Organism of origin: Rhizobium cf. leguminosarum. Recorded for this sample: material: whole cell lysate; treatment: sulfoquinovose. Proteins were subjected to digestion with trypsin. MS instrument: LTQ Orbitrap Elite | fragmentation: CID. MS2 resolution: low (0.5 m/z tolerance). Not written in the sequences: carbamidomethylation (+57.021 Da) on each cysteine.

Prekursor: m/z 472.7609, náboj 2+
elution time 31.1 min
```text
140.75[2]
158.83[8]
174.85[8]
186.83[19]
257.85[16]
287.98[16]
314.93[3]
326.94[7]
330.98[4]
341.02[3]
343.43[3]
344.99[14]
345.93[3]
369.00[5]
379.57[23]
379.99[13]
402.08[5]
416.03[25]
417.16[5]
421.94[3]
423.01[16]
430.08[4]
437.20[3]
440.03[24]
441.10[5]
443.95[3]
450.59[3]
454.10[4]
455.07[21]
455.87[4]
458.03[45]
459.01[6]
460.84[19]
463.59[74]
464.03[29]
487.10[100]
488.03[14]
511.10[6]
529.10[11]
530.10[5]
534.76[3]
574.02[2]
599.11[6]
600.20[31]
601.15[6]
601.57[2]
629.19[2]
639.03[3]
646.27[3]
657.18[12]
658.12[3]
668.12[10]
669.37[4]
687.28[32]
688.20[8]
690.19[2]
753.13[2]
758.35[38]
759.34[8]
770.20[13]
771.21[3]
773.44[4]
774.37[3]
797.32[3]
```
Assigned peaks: y1 +R at 174.85, y2 +L at 287.98, y3 +Q at 416.03, y4 +A at 487.10, y5 +L at 600.20, y6 +S at 687.28, y7 +A at 758.35, y7²⁺ at 379.57, b2 +GE at 186.83, b3 +A at 257.85, b4 +S at 344.99, b5 +L at 458.03, b6 +A at 529.10, b7 +Q at 657.18, b8 +L at 770.20, b4-H2O at 326.94, b5-H2O at 440.03, b6-H2O at 511.10, b8-NH3 at 753.13, a2 at 158.83, a5 at 430.08, a7 at 629.19, precursor-H2O²⁺ at 463.59, y3 iso1 at 417.16, b5-H2O iso1 at 441.10, b5 iso1 at 459.01, y4 iso1 at 488.03, b6 iso1 at 530.10, y5 iso1 at 601.15, b7 iso1 at 658.12, y6 iso1 at 688.20, y7 iso1 at 759.34, b8 iso1 at 771.21
Sequence: GEASLAQLR [almost certain, 99%]
Modifications: none | Backbone bonds with an ion: 7 of 8 | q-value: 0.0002 | Neutral mass: 943.507 Da | Order taken from the database: G1-E2